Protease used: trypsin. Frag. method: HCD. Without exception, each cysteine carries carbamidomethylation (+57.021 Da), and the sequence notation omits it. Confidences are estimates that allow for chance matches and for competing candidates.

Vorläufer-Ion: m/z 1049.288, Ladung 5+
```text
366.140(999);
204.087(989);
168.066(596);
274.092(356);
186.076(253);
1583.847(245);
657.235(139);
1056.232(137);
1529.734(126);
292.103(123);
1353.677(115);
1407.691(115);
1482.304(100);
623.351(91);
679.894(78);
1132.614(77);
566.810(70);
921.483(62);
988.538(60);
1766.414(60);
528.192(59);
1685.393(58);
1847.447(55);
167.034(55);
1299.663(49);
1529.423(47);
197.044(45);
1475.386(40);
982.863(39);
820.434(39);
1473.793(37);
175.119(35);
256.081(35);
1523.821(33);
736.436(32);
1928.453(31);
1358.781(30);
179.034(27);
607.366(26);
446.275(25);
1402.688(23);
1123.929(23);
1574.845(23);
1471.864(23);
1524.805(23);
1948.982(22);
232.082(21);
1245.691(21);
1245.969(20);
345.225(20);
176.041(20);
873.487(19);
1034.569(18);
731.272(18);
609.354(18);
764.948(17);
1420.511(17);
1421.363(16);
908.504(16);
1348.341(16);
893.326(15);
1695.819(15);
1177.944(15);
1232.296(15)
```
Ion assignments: y1+ 175.119; y3+ 345.225; y4+ 446.275; y7+ 820.434; y8+ 921.483; y9+ 1034.569; b5+ 607.366; b10+ 1132.614; b10++ 566.810; b11+ 1245.691; b11++ 623.351; b12+ 1358.781; b12++ 679.894; b13+ 1471.864; b13++ 736.436; b14++ 764.948; b17++ 908.504; HexNAc-2H2O 168.066; HexNAc-H2O 186.076; HexNAc 204.087; NeuAc-H2O 274.092; NeuAc 292.103; HexHexNAc 366.140; Hex2HexNAc 528.192; HexHexNAcNeuAc 657.235; Y0+++ 988.538; Y1+++ 1056.232; Y2+++ 1123.929; Y3+++ 1177.944; Y0++ 1482.304; Y1++ 1583.847; Y2++ 1685.393; Y3++ 1766.414; Y4++ 1847.447; Y5++ 1928.453
Interpretation: LSLHRPALEDLLLGSEAN(+2278.81)LTCTLTGLR
Match confidence: probable
Alternative assignments: none found
Modified residues: an N-glycan of composition HexNAc5Hex6NeuAc1 on N18; Calculated mass: 5241.4002 Da